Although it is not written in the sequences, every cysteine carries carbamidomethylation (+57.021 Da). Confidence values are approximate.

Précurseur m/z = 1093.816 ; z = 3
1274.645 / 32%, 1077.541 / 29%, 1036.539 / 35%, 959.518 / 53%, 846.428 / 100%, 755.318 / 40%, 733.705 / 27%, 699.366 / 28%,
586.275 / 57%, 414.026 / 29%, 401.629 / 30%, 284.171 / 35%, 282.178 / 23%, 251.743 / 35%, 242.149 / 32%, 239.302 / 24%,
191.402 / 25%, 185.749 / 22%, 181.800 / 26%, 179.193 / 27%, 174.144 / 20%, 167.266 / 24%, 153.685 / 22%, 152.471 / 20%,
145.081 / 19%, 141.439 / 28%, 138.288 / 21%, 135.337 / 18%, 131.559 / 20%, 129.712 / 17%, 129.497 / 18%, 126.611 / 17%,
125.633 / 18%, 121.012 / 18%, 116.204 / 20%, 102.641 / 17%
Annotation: 284.171 is y2 +HK; 586.275 is y5 +CAA; 699.366 is y6 +L; 846.428 is y7 +F; 959.518 is y8 +I; 242.149 is b2 +LQ; 755.318 is b6
First choice: LQSECHPDTCTQM[Oxidation]TATEQWIFLCAAHK
Match confidence: 0.90
Modified residues: oxidation on M13
Formula: C138H211N39O46S4
Monoisotopic mass: 3278.4253 Da
Share of listed intensity explained: 33%
Cleavages seen: 7 of 26
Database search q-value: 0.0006
Protein match: MOB-like protein phocein (MOB4, Q9Y3A3)
Residues: 88-114
Neutral mass: 3278.426 Da

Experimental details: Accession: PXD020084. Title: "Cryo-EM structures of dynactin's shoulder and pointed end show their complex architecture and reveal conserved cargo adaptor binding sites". The sample was obtained from Homo sapiens. Structural study of the dynactin complex combining cryo-EM with crosslinking mass spectrometry to build models of the shoulder and pointed end. Purified dynactin was crosslinked with BS3, digested, and crosslinked peptides were enriched by strong cation exchange and size exclusion chromatography fractionation before LC-MS/MS; crosslinks support subunit assignment. Sample conditions: run type: fraction series; material: purified dynactin complex from brain; treatment: BS3 crosslinking; dose: 1.5 mM BS3; time: 2 hours crosslinking at 4 °C; extract: strong cation exchange crosslink enrichment; fraction: SCX fractions 24-27. Proteins were subjected to digestion with trypsin. The instrument in this experiment was Orbitrap Fusion Lumos.